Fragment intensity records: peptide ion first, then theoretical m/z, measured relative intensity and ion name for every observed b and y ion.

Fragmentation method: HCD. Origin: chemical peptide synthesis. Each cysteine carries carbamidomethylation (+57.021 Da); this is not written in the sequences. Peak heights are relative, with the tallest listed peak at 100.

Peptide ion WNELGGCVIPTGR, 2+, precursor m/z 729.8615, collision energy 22
175.119;2.0 [y1] 232.140;2.0 [y2] 301.130;14.0 [b2]
430.172;22.0 [b3] 430.241;100.0 [y4] 543.256;10.0 [b4]
543.325;10.0 [y5] 579.800;6.0 [y11^2+] 600.278;4.0 [b5]
636.822;2.0 [y12^2+] 642.393;6.0 [y6] 802.424;4.0 [y7]
859.445;10.0 [y8] 916.467;36.0 [y9] 1158.594;10.0 [y11]

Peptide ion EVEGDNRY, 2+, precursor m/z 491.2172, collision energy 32
182.081;4.0 [y1] 229.118;34.0 [b2] 338.182;4.0 [y2]
452.225;49.0 [y3] 567.252;5.0 [y4] 624.274;38.0 [y5]
753.316;100.0 [y6]

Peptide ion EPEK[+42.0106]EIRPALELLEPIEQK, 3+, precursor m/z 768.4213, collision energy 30
147.113;7.0 [y1] 227.103;3.0 [b2] 275.171;16.0 [y2]
307.679;9.0 [y5^2+] 404.214;13.0 [y3] 428.742;1.0 [y7^2+]
517.298;5.0 [y4] 603.330;2.0 [b10^2+] 614.351;100.0 [y5]
667.851;3.0 [b11^2+] 690.393;1.0 [y12^2+] 724.393;4.0 [b12^2+]
743.393;38.0 [y6] 768.443;63.0 [y13^2+] 824.985;21.0 [y14^2+]
845.457;4.0 [b14^2+] 856.477;43.0 [y7] 889.507;34.0 [y15^2+]
924.479;2.0 [b7] 969.562;19.0 [y8] 974.559;13.0 [y16^2+]
1039.081;11.0 [y17^2+] 1087.607;1.0 [y18^2+] 1098.604;12.0 [y9]
1211.688;2.0 [y10] 1379.778;4.0 [y12]

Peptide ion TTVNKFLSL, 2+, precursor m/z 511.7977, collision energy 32
132.102;45.0 [y1] 203.103;73.0 [b2] 219.134;100.0 [y2]
607.381;26.0 [y5] 691.377;24.0 [b6] 721.424;65.0 [y6]
804.461;23.0 [b7] 820.493;53.0 [y7] 891.493;9.0 [b8]

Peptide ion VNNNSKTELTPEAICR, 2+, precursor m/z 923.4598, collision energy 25
745.366;100.0 [y6] 846.414;66.7 [y7] 1101.553;33.3 [b10]
1189.588;100.0 [y10]

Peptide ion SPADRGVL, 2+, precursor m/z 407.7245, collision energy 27
132.102;10.0 [y1] 185.092;12.0 [b2] 256.129;2.0 [b3]
292.643;2.0 [b6^2+] 342.177;5.0 [b7^2+] 364.208;100.0 [y7^2+]
444.293;4.0 [y4] 559.320;18.0 [y5] 584.279;4.0 [b6]
630.357;73.0 [y6] 683.347;10.0 [b7] 727.410;11.0 [y7]